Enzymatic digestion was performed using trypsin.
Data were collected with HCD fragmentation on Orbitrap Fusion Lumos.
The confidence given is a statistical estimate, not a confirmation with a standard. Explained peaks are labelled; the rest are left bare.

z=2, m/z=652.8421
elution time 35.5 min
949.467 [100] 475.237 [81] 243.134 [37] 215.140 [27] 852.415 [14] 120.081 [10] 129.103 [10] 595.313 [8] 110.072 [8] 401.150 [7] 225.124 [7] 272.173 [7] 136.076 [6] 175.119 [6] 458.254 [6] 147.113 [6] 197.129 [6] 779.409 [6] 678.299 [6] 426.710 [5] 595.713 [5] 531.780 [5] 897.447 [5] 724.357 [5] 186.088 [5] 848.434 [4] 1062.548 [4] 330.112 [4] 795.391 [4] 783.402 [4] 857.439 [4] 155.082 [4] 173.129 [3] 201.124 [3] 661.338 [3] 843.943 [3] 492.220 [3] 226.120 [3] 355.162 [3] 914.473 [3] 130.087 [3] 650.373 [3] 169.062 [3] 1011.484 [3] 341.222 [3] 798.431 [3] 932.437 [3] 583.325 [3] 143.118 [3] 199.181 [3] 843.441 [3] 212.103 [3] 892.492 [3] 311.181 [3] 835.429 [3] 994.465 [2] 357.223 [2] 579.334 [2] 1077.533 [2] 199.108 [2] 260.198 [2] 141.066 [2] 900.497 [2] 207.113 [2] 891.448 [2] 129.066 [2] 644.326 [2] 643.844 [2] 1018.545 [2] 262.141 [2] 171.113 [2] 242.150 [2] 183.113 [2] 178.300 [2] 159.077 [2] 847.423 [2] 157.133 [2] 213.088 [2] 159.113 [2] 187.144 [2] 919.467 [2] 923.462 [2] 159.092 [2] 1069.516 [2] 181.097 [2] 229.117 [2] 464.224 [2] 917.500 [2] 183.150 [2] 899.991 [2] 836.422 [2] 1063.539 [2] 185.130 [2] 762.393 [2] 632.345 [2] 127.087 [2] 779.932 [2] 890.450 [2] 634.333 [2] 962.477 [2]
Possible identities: unassigned